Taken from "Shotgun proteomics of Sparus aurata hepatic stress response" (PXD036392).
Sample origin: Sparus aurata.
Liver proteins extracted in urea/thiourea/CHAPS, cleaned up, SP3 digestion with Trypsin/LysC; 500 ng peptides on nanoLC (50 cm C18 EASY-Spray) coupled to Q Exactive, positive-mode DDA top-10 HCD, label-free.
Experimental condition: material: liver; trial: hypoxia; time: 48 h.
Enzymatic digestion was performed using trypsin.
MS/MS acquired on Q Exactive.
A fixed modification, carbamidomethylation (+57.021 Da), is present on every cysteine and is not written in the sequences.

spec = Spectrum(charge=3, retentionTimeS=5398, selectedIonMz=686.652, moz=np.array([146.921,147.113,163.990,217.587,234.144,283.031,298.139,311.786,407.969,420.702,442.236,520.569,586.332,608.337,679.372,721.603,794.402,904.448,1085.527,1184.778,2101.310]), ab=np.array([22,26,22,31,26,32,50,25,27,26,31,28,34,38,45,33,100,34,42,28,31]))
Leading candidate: DTVENSQQAYQDAFNISK
Confidence in the match: strong, 90%
Monoisotopic mass: 2056.9338 Da
Cleavages seen: 6 of 17
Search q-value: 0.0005
From protein: Tyrosine 3-monooxygenase/tryptophan 5-monooxygenase activation protein beta (YWHAB, A0A671UQC4)
Protein positions: 140-157
Species: Sparus aurata
Measured neutral mass: 2056.934 Da
Ions assigned:
- 147.113: y1
- 234.144: y2
- 298.139: b3-H2O
- 608.337: y5
- 679.372: y6
- 794.402: y7
- 904.448: y8-H2O
- 1085.527: y9